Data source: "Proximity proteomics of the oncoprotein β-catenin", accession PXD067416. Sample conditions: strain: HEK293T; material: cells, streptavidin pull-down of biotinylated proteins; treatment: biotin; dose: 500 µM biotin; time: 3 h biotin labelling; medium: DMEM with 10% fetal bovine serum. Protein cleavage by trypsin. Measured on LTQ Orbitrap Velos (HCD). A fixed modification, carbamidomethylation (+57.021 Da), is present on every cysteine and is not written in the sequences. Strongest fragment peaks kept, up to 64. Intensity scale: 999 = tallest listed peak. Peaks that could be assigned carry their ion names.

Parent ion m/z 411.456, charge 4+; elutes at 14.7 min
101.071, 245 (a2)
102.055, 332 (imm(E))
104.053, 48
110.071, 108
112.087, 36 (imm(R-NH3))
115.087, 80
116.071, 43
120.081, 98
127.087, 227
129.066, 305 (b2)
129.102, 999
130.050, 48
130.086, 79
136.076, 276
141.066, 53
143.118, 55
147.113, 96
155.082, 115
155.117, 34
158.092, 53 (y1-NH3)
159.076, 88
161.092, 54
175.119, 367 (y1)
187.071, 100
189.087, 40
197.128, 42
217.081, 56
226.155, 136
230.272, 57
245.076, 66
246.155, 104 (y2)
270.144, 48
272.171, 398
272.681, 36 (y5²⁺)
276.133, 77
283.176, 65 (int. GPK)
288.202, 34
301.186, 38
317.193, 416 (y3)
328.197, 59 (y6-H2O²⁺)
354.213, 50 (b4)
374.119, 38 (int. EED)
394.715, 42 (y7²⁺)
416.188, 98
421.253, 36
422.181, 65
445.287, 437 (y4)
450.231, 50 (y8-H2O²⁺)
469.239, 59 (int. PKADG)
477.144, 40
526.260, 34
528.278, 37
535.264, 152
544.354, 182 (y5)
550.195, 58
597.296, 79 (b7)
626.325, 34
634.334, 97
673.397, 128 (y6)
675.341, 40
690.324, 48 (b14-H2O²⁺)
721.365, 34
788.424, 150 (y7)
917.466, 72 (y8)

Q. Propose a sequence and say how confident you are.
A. AGPKADGEEDEVKAAR
How sure: very high, 99%

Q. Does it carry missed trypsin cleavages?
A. 2: after K4 and K13.

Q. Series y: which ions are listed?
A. y1, y2, y3, y4, y5, y6, y7 and y8.

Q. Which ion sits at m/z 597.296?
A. The ion at m/z 597.296 is b7, corresponding to the first 7 residues (AGPKADG), charge 1+.

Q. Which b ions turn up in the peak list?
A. b2, b4 and b7.